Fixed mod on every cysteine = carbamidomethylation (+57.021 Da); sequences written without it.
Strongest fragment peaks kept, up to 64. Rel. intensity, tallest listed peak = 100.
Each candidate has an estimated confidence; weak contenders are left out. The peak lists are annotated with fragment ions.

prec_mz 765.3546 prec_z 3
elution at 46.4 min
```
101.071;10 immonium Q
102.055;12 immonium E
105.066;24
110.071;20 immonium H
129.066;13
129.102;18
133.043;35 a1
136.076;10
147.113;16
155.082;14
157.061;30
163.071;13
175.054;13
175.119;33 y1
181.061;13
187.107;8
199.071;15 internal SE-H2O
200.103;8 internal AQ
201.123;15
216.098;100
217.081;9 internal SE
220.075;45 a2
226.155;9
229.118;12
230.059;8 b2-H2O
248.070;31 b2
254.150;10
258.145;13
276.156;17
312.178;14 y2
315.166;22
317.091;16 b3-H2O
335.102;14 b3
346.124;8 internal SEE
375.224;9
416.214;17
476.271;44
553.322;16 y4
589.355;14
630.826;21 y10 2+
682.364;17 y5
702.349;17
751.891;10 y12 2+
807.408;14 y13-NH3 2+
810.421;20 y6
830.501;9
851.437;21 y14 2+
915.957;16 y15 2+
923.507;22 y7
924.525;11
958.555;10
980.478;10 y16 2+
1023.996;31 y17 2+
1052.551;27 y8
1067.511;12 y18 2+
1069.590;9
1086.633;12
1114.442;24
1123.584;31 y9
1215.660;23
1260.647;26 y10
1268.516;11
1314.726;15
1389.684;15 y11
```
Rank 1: CSSEEAQLEHAELQEQLHR
Confidence: 0.99
Error: +1.2 ppm | Explained intensity: 50% | Cleavages seen: 16 of 18 | Protein match: FYVE and coiled-coil domain-containing protein 1 (FYCO1, Q9BQS8) | Residues: 882-900 | Order not fixed by the main ion series: A6-Q7, Q16-L17
Likely interfering peptide: SQVEQQQLITVEK, charge 2, m/z 765.41; its peaks: y1 147.113, b2 216.098, y2 276.156, b3 315.166, y3 375.224, y4 476.271, y5 589.355, y7 830.501, y8 958.555, y10 1215.660, y11 1314.726

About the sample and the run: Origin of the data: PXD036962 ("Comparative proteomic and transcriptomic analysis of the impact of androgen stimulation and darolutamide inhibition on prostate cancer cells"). Sample from Homo sapiens. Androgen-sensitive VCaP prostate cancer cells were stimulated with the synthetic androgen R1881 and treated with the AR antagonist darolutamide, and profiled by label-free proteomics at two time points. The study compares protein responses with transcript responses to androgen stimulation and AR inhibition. Experimental condition: strain: VCaP; material: prostate cancer cell line. Protease: trypsin. Instrument: Q Exactive Plus; fragmentation: HCD.